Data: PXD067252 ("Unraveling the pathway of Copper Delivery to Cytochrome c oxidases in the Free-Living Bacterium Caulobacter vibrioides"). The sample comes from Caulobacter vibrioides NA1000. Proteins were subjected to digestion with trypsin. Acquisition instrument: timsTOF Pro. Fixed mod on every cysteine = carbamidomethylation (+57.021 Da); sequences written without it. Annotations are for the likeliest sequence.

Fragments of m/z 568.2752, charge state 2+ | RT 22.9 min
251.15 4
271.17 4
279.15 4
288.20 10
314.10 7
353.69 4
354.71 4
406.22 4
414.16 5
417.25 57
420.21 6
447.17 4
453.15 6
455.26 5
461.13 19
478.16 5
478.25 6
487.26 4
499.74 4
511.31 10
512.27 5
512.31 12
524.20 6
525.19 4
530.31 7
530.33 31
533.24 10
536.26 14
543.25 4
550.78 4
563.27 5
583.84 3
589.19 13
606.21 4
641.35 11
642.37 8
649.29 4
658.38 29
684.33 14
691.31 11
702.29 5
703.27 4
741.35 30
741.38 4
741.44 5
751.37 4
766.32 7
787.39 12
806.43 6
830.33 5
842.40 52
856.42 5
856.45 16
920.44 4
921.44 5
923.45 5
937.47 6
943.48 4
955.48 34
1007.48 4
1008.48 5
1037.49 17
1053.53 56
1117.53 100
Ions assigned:
  288.20 y2 +LR
  417.25 y3 +E
  530.33 y4 +I
  658.38 y5 +Q
  920.44 y7 +DM[Oxidation]
  1007.48 y8 +S
  478.16 b4
  606.21 b5 +Q
  641.35 y5-NH3
  856.45 y7-CH4SO
  943.48 y8-CH4SO
  314.10 b3-NH3
  414.16 b4-CH4SO
  461.13 b4-NH3
  589.19 b5-NH3
  702.29 b6-NH3
  830.33 b7-H2O
  921.44 y7 iso1
  1008.48 y8 iso1
First choice: QSDM[Oxidation]QIELR - very strong, 99%
Mods: oxidation on M4
Chemical formula: C45H78N14O18S
Monoisotopic mass: 1134.5339 Da
Precursor mass error: +1.7 ppm
Explained intensity: 31%
Source protein: UDP-N-acetylglucosamine 4,6-dehydratase (CCNA_00233, A0A0H3C4S3)
Position in protein: 52-60
Precursor neutral mass: 1134.536 Da
Stretches of unproven order: D3-M4, L8-R9